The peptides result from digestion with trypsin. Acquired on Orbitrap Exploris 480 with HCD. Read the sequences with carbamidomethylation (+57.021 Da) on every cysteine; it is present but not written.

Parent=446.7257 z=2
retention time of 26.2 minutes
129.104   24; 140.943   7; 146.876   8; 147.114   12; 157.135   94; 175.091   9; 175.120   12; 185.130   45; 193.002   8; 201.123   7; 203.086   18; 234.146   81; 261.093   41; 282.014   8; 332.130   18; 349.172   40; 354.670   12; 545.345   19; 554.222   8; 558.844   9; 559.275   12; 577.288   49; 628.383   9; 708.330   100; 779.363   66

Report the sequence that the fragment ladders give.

The precursor is at m/z 446.7257, its charge is 2+, and its neutral mass is 891.437 Da.

Take water plus a proton (19.018) as the start and read the y series from the C-terminus:
y1 147.114: +128.096 = K
y2 234.146: +87.032 = S
y3 349.172: +115.026 = D
y5 577.288: +228.116 = a mass that would fit D + L/I, or E + V
y6 708.330: +131.042 = M
y7 779.363: +71.033 = A
From the final y ion to the full peptide (MH+): 113.08 = L/I

These singly charged ions give only part of the sequence: LAM{228.116}DSK. Any L could be I.

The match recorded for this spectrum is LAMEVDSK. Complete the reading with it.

228.116: EV, 228.111 by calculation
The peptide's calculated mass is 891.437 Da.

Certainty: very strong
Annotation:
m/z 708.330: y6
m/z 157.135: a2
m/z 234.146: y2
m/z 779.363: y7
m/z 577.288: y5
m/z 185.130: b2
m/z 261.093: internal ME
m/z 349.172: y3
m/z 129.104: y1-H2O
m/z 203.086: internal AM
m/z 332.130: internal AME
m/z 559.275: y5-H2O
m/z 147.114: y1
m/z 354.670: y6(2+)
m/z 175.091: internal AM-CO